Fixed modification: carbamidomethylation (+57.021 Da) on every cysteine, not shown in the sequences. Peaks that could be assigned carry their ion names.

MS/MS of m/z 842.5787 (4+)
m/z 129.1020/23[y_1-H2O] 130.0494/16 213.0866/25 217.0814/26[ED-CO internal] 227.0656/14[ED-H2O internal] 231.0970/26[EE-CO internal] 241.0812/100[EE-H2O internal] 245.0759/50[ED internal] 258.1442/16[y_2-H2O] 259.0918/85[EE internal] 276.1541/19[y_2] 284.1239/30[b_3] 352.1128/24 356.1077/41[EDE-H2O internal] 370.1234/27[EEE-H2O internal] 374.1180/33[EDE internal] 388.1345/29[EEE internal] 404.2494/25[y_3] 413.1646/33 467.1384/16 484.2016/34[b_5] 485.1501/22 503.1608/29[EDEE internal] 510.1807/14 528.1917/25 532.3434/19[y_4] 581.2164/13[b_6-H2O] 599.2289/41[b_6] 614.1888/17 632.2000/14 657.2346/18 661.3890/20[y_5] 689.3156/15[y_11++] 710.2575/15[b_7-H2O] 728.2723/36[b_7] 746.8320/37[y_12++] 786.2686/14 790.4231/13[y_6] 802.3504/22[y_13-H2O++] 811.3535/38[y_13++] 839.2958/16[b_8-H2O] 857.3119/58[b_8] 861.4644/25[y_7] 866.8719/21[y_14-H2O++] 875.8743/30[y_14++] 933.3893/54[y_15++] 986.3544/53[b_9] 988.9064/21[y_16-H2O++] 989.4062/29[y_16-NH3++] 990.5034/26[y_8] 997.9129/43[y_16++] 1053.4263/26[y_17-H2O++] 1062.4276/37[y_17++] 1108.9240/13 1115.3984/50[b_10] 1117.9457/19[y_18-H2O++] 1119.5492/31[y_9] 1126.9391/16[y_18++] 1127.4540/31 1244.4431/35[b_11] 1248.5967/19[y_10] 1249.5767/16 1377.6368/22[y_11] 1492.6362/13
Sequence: PADAEDEEEEEEEDEEDEEEEAEEKKEK (confidence 0.40); alternatively APDAEDEEEEEEEDEEDEEEEAEEKKEK (confidence 0.35)
These differ by one swap of neighbours.
Measured neutral mass: 3366.286 Da

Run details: The sample is from Homo sapiens. The sample: clinical group: histologically normal; time: adult; material: retina; extract: basic reversed-phase peptide fractionation; method: basic reversed-phase fractionation, LTQ Orbitrap Elite; fraction: 08. The protein sample was treated with trypsin for digestion. Peptide fragmentation: HCD.